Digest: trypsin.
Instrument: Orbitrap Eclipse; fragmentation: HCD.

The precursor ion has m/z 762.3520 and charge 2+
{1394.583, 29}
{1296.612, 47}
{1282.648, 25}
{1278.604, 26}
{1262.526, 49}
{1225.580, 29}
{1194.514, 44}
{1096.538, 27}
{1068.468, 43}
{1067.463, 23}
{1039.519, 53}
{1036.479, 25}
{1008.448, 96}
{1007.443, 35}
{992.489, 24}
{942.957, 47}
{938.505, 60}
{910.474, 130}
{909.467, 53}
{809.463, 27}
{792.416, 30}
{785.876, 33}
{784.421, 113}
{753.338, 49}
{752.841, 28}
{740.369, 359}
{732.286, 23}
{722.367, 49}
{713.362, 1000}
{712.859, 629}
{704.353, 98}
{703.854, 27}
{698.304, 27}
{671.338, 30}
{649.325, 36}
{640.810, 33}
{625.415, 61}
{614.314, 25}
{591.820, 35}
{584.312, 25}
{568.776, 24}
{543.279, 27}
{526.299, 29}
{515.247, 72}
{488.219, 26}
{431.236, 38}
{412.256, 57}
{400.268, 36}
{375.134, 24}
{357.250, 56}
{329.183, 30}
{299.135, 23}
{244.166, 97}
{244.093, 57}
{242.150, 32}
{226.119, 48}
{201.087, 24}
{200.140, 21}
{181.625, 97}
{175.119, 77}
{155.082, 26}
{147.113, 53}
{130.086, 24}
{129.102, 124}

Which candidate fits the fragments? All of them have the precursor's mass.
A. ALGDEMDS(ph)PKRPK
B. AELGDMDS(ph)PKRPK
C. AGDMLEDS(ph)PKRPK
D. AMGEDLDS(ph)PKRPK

C
The b and y ion matches total 7 for A, 7 for B, 11 for C and 6 for D.

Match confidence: very strong, 99%
What each peak is: 147.11 y1, 244.17 y2, 400.27 y3, 625.42 y5, 792.42 y6, 1036.48 y8, 640.81 y10^2, 244.09 b3, 375.13 b4, 488.22 b5, 732.29 b7, 129.10 y1-H2O, 130.09 y1-NH3, 809.46 y7-H3PO4, 938.51 y8-H3PO4, 526.30 y9-H3PO4^2, 591.82 y10-H3PO4^2, 1262.53 b11-H2O, 713.36 parent-H3PO4^2, 753.34 parent-H2O^2